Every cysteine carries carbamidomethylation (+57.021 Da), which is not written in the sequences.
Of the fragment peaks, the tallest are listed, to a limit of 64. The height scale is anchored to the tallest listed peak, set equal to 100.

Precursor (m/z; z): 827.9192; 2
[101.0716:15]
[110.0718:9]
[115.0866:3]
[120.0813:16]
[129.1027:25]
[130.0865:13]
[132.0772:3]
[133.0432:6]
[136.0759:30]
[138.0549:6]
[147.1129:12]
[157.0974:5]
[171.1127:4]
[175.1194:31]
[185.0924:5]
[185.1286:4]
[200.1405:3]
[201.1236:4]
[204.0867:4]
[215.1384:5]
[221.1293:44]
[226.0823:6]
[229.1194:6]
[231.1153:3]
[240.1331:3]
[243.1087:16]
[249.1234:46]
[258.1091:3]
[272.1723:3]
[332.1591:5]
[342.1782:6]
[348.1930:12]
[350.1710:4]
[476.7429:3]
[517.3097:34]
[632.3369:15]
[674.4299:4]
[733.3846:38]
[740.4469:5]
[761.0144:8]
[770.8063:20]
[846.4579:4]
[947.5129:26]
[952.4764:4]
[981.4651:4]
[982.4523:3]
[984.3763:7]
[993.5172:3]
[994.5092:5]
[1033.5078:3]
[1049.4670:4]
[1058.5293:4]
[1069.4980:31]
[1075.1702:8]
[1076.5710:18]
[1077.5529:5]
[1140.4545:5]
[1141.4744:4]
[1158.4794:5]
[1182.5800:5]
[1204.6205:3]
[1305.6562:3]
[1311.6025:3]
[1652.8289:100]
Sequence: TFTTQETITN(deam)ALSAR - 99%
Molecular formula: C70H115N19O27
Monoisotopic mass: 1653.8210 Da
Matched intensity: 40%
Backbone bonds with an ion: 9 of 14
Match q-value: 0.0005
Measured neutral mass: 1653.824 Da
What each peak is: imm. Q (101.0716), imm. F (120.0813), y1 (175.1194), a2 (221.1293), b2-H2O (231.1153), b2 (249.1234), b3-H2O (332.1591), b3 (350.1710), y5 (517.3097), y6 (632.3369), y7 (733.3846), y9 (947.5129), y10 (1076.5710), y11 (1204.6205), y12 (1305.6562)

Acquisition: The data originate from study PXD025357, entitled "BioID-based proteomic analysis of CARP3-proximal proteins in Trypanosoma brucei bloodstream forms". Biological source: Trypanosoma brucei. Sample details: material: cells; time: bloodstream form. Digestion was done with trypsin. Spectra were acquired on Q Exactive. Processing: isotope clusters collapsed and converted to charge 1; other peaks left as measured.